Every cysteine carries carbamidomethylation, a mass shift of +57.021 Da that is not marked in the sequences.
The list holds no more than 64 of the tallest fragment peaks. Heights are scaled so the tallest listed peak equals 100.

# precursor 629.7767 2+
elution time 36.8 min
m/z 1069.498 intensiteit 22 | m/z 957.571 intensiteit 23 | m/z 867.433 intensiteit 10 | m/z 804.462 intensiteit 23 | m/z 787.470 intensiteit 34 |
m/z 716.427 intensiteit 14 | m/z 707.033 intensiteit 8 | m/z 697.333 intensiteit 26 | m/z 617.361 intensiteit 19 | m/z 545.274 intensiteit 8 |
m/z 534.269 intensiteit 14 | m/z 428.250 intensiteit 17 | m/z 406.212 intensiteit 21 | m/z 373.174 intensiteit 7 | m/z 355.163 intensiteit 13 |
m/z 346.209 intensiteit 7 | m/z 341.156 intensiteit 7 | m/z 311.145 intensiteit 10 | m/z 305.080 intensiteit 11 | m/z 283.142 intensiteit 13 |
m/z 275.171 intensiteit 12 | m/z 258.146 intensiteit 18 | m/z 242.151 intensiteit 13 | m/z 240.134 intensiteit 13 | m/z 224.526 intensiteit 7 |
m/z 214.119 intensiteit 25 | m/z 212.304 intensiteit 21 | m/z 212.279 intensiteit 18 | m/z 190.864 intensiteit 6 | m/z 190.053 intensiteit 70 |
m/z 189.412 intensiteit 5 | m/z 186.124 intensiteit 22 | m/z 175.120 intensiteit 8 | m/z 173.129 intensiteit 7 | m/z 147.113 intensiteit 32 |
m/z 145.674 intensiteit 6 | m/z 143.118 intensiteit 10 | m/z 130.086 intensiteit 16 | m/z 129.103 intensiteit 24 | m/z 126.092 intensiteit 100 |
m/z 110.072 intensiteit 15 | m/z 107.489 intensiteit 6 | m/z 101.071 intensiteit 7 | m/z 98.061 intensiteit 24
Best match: [+42.0106]-M[+15.9949]DSK[+42.0106]YQCVK
Estimated confidence: confident
Formula: C52H83N13O19S2 | Calculated monoisotopic mass: 1257.5370 Da | Precursor mass error: +1.5 ppm | Bonds covered: 7 of 8 | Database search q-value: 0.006 | Precursor neutral mass: 1257.539 Da
Interpreted peaks: 126.092 imm K(ac)-NH3, 190.053 b1, 147.113 y1, 697.333 y5, 129.103 y1-H2O, 1069.498 y8, 406.212 y3, 130.086 y1-NH3, 534.269 y4, 355.163 DSK[+42.0106]-H2O internal, 305.080 b2, 867.433 y6, 143.118 imm K(ac), 101.071 imm Q, 373.174 DSK[+42.0106] internal

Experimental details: The material is from Homo sapiens. Sample details: strain: SGBS; material: differentiating adipocytes (cells); treatment: adipogenic differentiation; extract: acetyl-lysine immunoaffinity enriched peptides. Digestion enzyme: trypsin. The measurements were made on Q Exactive HF.